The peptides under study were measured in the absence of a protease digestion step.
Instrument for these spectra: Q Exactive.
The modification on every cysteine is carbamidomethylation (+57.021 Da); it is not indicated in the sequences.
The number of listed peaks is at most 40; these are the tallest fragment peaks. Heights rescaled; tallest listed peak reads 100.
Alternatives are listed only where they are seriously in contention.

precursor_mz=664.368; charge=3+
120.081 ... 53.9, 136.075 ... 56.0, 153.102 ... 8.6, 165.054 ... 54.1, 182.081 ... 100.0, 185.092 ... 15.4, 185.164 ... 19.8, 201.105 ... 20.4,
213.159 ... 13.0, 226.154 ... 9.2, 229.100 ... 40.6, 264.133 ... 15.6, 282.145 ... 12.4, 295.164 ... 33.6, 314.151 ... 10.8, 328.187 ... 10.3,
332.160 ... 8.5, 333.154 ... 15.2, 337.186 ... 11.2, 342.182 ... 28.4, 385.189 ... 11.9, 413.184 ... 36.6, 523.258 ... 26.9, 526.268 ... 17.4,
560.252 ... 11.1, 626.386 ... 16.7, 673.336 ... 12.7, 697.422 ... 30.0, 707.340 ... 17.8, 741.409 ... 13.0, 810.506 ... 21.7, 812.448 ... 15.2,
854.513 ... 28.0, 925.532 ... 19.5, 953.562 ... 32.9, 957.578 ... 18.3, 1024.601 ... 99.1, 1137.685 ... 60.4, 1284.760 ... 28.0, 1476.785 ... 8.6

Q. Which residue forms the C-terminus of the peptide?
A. Y (tyrosine).

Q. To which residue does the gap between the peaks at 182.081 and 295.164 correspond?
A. Measured gap 113.083 versus residue mass 113.084: a match to leucine or isoleucine (L/I).

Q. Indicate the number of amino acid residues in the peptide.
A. Length: 18 residues.

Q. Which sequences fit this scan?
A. VLDPKSTIVAIFPSPMLY
How sure: 99%

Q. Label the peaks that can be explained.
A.
- 182.081: y1
- 295.164: y2
- 523.258: y4
- 707.340: y6
- 213.159: b2
- 328.187: b3
- 741.409: b7
- 953.562: b9
- 1024.601: b10
- 1137.685: b11
- 1284.760: b12
- 185.164: a2
- 185.092: int. PS
- 201.105: int. PM-CO
- 226.154: int. PK
- 229.100: int. PM
- 264.133: int. PSP-H2O
- 282.145: int. PSP
- 314.151: int. FPS-H2O
- 332.160: int. FPS
- 342.182: int. PML
- 413.184: int. PSPM
- 526.268: int. PSPML
- 626.386: int. PKSTIV
- 120.081: imm F
- 136.075: imm Y

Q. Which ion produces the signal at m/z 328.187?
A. The peak at m/z 328.187 is assigned to b3, which represents the first 3 residues (VLD), charge 1+.